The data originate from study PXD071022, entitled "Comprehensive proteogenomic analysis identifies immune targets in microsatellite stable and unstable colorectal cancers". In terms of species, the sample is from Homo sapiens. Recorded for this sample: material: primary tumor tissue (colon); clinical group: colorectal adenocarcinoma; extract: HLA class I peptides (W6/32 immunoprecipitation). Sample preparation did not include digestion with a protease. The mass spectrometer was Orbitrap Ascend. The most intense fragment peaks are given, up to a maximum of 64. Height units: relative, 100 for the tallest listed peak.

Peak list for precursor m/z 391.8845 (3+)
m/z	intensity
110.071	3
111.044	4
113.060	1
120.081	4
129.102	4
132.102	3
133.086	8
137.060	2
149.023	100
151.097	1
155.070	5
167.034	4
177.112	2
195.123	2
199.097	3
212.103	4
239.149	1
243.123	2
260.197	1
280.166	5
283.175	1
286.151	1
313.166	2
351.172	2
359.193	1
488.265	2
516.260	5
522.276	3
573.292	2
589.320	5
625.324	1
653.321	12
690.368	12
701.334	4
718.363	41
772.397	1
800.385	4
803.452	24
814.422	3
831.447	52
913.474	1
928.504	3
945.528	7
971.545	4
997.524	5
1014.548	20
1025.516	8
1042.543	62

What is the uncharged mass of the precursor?
The m/z less the proton mass (1.00728), all multiplied by 3, is 1172.632 Da.

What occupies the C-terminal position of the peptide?
The residue is leucine or isoleucine (L/I).

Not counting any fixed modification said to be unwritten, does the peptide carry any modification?
Modifications to report: none.

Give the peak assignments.
132.102 y1, 286.151 b2, 589.320 b4, 718.363 b5, 831.447 b6, 928.504 b7, 1042.543 b8, 701.334 b5-NH3, 351.172 b5-NH3 2+, 814.422 b6-NH3, 1025.516 b8-NH3, 690.368 a5, 803.452 a6, 1014.548 a8, 212.103 int(PN), 120.081 F immonium

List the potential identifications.
REFRELPNI - very high
Likely also present: RVMEHFIKL/3 at m/z 391.56, with 260.197 y2, 516.260 b4, 653.321 b5, 800.385 b6, 913.474 b7